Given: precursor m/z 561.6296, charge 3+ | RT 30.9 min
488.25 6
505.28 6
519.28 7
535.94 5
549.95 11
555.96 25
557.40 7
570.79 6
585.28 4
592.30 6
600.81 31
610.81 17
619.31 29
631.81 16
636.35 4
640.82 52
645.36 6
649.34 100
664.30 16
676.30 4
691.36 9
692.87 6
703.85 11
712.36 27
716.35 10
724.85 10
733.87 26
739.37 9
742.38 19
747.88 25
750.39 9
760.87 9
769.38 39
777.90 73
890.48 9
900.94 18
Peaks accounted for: 557.40: y_4, 519.28: y_8(2+), 600.81: y_9(2+), 649.34: y_10(2+), 742.38: y_11(2+), 777.90: y_12(2+), 592.30: y_9-NH3(2+), 640.82: y_10-NH3(2+), 733.87: y_11-NH3(2+), 769.38: y_12-NH3(2+), 555.96: p-NH3(3+)
Call: KAWPYVQNDLRLR plus an aluminium ion in place of three protons (+23.958 Da), site not determined 90%
Neutral mass: 1681.867 Da

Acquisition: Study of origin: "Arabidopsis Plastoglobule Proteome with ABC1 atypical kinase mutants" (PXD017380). The sample comes from Arabidopsis thaliana. enzyme=trypsin. Mass spectrometer: Q Exactive.